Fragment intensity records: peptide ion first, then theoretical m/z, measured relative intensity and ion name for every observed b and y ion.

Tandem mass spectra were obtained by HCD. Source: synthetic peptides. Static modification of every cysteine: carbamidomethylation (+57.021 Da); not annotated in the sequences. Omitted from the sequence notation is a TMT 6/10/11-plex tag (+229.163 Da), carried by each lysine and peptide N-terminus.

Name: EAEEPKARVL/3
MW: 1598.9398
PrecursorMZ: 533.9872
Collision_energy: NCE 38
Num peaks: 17
132.102 6 y1
231.170 9 y2
359.213 17 b1
387.271 4 y3
430.250 16 b2
456.813 100 y6^2
458.309 5 y4
521.335 28 y7^2
559.292 49 b3
571.827 38 b6^2
585.856 4 y8^2
607.345 22 b7^2
621.374 30 y9^2
685.396 1 b8^2
688.335 50 b4
912.619 6 y6
1241.741 1 y9

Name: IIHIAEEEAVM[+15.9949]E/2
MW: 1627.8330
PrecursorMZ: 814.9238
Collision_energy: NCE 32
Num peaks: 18
295.096 38 y2
343.254 8 b1
394.164 8 y3
453.784 22 b6^2
456.338 12 b2
518.305 34 b7^2
582.827 91 b8^2
593.397 33 b3
618.345 100 b9^2
667.880 9 b10^2
706.481 29 b4
741.397 3 b11^2
777.518 20 b5
906.561 18 b6
1035.604 14 b7
1164.646 28 b8
1235.683 34 b9
1334.752 14 b10

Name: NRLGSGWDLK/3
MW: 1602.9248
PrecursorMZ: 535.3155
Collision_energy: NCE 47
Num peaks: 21
250.661 25 b2^2
307.203 1 b3^2
335.714 10 b4^2
344.213 23 b1
376.276 100 y1
379.230 3 b5^2
407.740 11 b6^2
489.360 76 y2
500.314 8 b2
500.780 6 b7^2
558.293 59 b8^2
604.387 32 y3
670.420 1 b4
757.452 2 b5
790.466 2 y4
814.473 6 b6
847.488 3 y5
934.520 1 y6
991.541 3 y7
1000.553 2 b7
1115.579 12 b8

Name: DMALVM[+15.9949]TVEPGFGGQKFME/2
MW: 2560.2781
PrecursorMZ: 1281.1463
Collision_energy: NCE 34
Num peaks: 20
345.197 52 b1
476.238 40 b2
547.275 87 b3
660.359 100 b4
663.839 3 y10^2
759.427 69 b5
783.427 17 y4
906.463 11 b6
911.486 5 y5
968.507 9 y6
1007.510 7 b7
1025.529 23 y7
1106.579 8 b8
1172.597 21 y8
1229.619 6 y9
1235.621 9 b9
1326.671 67 y10
1455.714 10 y11
1554.782 6 y12
1655.830 5 y13

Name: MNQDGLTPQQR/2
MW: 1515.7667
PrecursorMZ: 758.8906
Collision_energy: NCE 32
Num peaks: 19
175.119 25 y1
303.178 4 y2
361.211 22 b1
431.236 1 y3
475.254 12 b2
528.289 27 y4
603.312 8 b3
629.337 9 y5
718.339 89 b4
742.421 3 y6
775.361 9 b5
799.442 100 y7
888.445 21 b6
914.469 10 y8
989.492 40 b7
1042.528 6 y9
1156.571 19 y10
1214.604 5 b9
1342.662 8 b10

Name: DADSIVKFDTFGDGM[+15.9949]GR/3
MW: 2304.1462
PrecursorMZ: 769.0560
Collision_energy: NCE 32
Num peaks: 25
175.119 9 y1
232.140 5 y2
345.197 10 b1
416.234 5 b2
436.197 39 y4
531.261 37 b3
594.355 26 b7^2
608.246 3 y6
618.293 5 b4
667.890 12 b8^2
725.403 100 b9^2
731.377 9 b5
738.361 7 y11^2
775.927 12 b10^2
787.895 4 y12^2
830.446 7 b6
849.461 7 b11^2
856.362 12 y8
877.972 5 b12^2
887.953 14 y14^2
935.485 53 b13^2
963.996 6 b14^2
980.985 3 y16^2
1037.514 3 b15^2
1066.025 4 b16^2

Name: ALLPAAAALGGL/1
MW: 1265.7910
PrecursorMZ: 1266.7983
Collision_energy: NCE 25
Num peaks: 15
414.291 24 b2
430.266 2 y5
501.303 2 y6
527.375 100 b3
572.340 2 y7
624.428 4 b4
695.465 22 b5
740.430 52 y9
766.502 37 b6
837.540 50 b7
853.514 10 y10
908.577 71 b8
1021.661 89 b9
1078.682 31 b10
1135.704 19 b11

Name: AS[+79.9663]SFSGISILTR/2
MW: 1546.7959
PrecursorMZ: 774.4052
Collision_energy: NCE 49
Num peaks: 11
175.119 100 y1
276.167 18 y2
301.207 49 b1
389.251 13 y3
468.206 3 b2
502.335 11 y4
589.367 10 y5
759.472 6 y7
846.360 4 b6
846.504 7 y8
1080.605 5 y10

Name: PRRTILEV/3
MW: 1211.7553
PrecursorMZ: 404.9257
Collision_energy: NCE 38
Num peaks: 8
118.086 100 y1
242.166 11 b2^2
320.216 20 b3^2
370.740 43 b4^2
427.282 87 b5^2
483.324 20 b2
483.824 39 b6^2
548.345 43 b7^2

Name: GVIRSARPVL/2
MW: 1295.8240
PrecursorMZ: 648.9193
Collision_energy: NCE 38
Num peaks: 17
132.102 10 y1
231.170 7 y2
287.192 13 b1
328.223 25 y3
386.260 20 b2
456.293 3 y8^2
484.324 5 y4
485.311 100 b7^2
499.344 13 b3
533.838 9 b8^2
555.361 9 y5
583.372 36 b9^2
642.393 16 y6
655.445 11 b4
798.494 4 y7
813.514 8 b6
911.578 4 y8

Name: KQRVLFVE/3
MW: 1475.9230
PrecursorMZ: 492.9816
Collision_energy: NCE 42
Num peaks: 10
148.060 75 y1
247.129 22 y2
294.218 31 b1^2
358.247 27 b2^2
436.298 69 b3^2
485.832 42 b4^2
542.374 100 b5^2
587.428 4 b1
615.908 44 b6^2
762.451 4 y6

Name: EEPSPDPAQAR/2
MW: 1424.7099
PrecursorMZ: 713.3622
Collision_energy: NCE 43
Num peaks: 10
175.119 15 y1
246.156 3 y2
359.213 23 b1
374.215 2 y3
488.255 26 b2
542.305 100 y5
585.308 2 b3
672.340 6 b4
884.420 15 b6
938.469 4 y9

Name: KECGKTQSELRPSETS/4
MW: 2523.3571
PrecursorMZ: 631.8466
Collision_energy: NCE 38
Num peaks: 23
106.050 9 y1
207.098 15 y2
294.218 12 b1^2
358.739 18 b2^2
430.932 6 b5^3
438.754 3 b3^2
464.614 9 b6^3
467.265 6 b4^2
507.301 18 b7^3
520.225 15 y5
536.311 9 b8^3
579.325 58 b9^3
669.054 9 b11^3
676.326 6 y6
773.430 15 b14^3
789.410 100 y7
824.939 12 y13^2
868.484 6 b9^2
918.453 6 y8
969.475 9 y15^2
1005.485 12 y9
1133.543 6 y10
1234.591 6 y11

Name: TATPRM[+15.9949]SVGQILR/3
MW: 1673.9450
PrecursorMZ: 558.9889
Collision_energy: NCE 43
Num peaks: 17
175.119 100 y1
288.203 10 y2
331.218 20 b1
343.221 1 y6^2
378.732 18 b5^2
401.287 7 y3
402.255 39 b2
503.303 73 b3
529.346 6 y4
573.811 4 b9^2
586.367 44 y5
637.840 7 b10^2
685.436 31 y6
694.382 2 b11^2
756.457 3 b5
772.468 25 y7
1387.756 1 b11